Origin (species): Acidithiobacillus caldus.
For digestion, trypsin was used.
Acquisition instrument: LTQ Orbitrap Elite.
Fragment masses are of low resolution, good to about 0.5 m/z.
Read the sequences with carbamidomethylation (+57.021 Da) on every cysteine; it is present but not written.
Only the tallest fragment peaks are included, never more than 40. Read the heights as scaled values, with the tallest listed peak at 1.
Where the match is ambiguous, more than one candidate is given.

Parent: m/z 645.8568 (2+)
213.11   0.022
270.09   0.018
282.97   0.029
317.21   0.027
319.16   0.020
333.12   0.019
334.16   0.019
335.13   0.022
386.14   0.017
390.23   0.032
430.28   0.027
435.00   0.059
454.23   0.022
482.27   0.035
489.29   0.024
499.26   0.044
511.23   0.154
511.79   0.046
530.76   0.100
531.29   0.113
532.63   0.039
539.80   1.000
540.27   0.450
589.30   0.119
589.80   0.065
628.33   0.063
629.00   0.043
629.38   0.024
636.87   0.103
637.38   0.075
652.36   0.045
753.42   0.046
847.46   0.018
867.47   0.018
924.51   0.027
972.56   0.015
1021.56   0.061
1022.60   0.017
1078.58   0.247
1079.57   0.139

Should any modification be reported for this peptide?
No.

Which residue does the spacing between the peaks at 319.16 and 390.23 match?
A gap of 71.07 fits alanine (A), residue mass 71.04.

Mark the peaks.
319.16 is y3 +TAK | 390.23 is y4 +A | 489.29 is y5 +V | 652.36 is y6 +Y | 753.42 is y7 +T | 867.47 is y8 +N | 924.51 is y9 +G | 1021.56 is y10 +P | 511.23 is y10 2+ | 1078.58 is y11 +G | 539.80 is y11 2+ | 589.30 is y12 2+ +V | 213.11 is b2 +IV | 972.56 is b10 | 530.76 is y11-H2O 2+ | 636.87 is parent-H2O 2+ | 1022.60 is y10 isotope | 1079.57 is y11 isotope

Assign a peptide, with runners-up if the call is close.
IVGPGNTYVATAK
ID confidence: secure

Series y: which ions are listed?
y3, y4, y5, y6, y7, y8, y9, y10, y11 and y12.

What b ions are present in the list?
b2 and b10.

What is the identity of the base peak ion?
Peak m/z 539.80 -> y11 2+: the last 11 residues (GPGNTYVATAK), charge 2+.